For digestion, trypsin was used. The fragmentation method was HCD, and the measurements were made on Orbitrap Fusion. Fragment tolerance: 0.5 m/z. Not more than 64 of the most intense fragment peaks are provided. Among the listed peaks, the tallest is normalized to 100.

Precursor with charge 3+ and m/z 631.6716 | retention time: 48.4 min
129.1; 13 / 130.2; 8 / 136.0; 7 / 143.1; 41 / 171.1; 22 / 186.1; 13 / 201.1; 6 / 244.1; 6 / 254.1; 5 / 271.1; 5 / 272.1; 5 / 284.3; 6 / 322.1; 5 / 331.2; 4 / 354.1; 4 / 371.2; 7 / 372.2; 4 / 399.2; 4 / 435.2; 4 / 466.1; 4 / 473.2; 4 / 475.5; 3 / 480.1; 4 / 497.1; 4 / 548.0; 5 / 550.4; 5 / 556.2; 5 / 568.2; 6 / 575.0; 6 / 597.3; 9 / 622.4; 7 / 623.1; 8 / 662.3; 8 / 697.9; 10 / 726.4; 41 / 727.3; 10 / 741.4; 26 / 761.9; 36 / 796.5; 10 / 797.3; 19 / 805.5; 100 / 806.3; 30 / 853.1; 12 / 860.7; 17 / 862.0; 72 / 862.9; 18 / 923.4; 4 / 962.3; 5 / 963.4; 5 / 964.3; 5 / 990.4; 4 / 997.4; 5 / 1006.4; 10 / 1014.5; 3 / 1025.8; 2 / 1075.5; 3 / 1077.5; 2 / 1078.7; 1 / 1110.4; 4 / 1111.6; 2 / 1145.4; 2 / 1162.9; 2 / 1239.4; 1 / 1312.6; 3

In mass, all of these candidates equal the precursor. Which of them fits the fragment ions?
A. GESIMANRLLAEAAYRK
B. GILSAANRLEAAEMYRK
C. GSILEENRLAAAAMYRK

B, which is GILSAANRLEAAEMYRK. How many b and y ions match? 1 for A, 16 for B and 5 for C.

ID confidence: 0.99
Peak labels: 466.1 [y3], 597.3 [y4], 797.3 [y6], 399.2 [y6++], 997.4 [y8], 1110.4 [y9], 761.9 [y13++], 805.5 [y14++], 862.0 [y15++], 171.1 [b2], 284.3 [b3], 371.2 [b4], 186.1 [b4++], 129.1 [y1-H2O], 853.1 [y15-H2O++], 143.1 [a2], 726.4 [y5 or y12++], 136.0 [imm(Y)], 1111.6 [y9 isotope]